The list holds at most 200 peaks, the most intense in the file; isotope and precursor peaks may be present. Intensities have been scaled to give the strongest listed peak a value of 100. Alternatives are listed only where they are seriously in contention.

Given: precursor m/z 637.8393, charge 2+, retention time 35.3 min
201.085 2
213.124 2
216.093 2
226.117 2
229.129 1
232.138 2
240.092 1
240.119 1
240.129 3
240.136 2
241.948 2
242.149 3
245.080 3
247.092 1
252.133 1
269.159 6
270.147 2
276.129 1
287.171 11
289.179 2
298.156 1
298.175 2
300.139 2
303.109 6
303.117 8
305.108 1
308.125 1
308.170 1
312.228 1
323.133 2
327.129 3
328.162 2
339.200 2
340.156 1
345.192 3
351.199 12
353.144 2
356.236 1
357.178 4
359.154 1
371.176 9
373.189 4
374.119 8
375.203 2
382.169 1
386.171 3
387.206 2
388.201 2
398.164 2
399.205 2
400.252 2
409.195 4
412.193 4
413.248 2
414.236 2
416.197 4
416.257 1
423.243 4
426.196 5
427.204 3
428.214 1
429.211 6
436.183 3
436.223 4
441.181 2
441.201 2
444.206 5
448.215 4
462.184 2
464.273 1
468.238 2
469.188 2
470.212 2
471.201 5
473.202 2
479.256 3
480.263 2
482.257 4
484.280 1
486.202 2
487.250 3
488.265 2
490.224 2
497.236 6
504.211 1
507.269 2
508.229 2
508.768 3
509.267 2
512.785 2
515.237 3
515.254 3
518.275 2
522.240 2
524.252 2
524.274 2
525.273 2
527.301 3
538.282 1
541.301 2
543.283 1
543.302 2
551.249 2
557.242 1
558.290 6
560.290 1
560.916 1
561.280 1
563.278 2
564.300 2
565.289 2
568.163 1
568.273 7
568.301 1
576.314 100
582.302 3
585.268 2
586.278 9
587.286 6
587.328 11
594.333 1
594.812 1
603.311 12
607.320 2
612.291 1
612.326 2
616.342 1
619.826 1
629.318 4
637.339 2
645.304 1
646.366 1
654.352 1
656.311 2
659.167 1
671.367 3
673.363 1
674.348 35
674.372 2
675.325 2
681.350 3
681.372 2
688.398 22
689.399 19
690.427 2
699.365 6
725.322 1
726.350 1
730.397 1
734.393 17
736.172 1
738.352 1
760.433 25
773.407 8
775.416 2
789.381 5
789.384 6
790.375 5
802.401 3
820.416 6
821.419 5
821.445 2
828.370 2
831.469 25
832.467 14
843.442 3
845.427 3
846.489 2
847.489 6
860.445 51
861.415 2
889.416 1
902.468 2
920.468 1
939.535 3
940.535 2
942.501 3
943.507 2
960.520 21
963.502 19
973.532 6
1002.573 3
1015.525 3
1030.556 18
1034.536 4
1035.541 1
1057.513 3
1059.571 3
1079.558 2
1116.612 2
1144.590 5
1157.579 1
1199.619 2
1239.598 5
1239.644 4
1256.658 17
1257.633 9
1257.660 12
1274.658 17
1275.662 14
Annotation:
mz,ion
216.093,b3
226.117,PGA internal
339.200,AIPG internal
351.199,y3
357.178,GVEA internal
426.196,b5-H2O
427.204,b5-H2O 13C
444.206,b5
479.256,y5
487.250,a6
497.236,b6-H2O
515.254,b6
558.290,a7
568.273,b7-H2O
576.314,y6
586.278,b7
587.286,b7 13C
629.318,precursor-NH3(2+)
671.367,a8
681.350,b8-H2O
699.365,b8
760.433,y8
831.469,y9
832.467,y9 13C
942.501,y10-H2O
943.507,y10-H2O 13C
960.520,y10
1059.571,y11
1116.612,y12
1199.619,y13-H2O
Candidate: GTGVEAAIPGAFGK, probability 99%
Modified residues: none | Elemental formula: C57H91N15O18 | Monoisotopic mass: 1273.6667 Da | Share of listed intensity explained: 31% | Backbone bonds with an ion: 9 of 13 | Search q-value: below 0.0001 | Organism: Caulobacter vibrioides | Measured neutral mass: 1273.664 Da
Probable second peptide in the scan: AGLATQFGNLAGR (2+), giving y2 232.138, b3 242.149, b5 414.236, y4 416.257, y7 734.393, y9 963.502, y10 1034.536

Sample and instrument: Source species: Caulobacter vibrioides NA1000. Sample conditions: strain: NA1000; material: whole cells. Protein cleavage by trypsin. The spectra were recorded on timsTOF Pro.